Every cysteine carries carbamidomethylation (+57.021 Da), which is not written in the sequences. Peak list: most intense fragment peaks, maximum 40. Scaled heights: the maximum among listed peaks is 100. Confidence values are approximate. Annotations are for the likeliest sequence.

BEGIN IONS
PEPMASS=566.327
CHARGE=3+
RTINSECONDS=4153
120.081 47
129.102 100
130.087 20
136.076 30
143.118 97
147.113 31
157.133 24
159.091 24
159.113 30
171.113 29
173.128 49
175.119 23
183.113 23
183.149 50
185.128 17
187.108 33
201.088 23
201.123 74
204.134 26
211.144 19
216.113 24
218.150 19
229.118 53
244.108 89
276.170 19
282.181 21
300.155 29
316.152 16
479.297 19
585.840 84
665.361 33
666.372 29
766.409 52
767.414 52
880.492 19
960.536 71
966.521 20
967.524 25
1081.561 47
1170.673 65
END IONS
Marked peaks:
* 129.102 = y1-H2O
* 130.087 = y1-NH3
* 143.118 = a2
* 147.113 = y1
* 159.091 = Imm-W
* 171.113 = b2
* 201.123 = y2-NH3
* 218.150 = y2
* 585.840 = y11²⁺
* 767.414 = b15-NH3²⁺
* 960.536 = y9
* 1170.673 = y11
Matches: {"GIGWIPIGSLEVEKAK": "90%"}
Mods: none | Chemical formula: C79H129N19O22 | Calculated mass: 1695.9560 Da | Matched intensity: 43% | Backbone bonds with an ion: 5 of 15 | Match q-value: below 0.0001 | Neutral mass: 1695.959 Da | Order not shown by the fragments: G1-I2, G3-I5, P6-I7, G8-K14
Likely co-fragmented peptide: LSVEALNSLTGEFKGK, 3+, precursor 564.98. Ions: y2 204.134, y4 479.297, y6 665.361, y7 766.409, y9 966.521

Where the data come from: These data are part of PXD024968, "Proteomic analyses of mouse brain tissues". Taxonomy: Mus musculus. Cleavage enzyme: trypsin. Spectra from Q Exactive HF, fragmentation method HCD.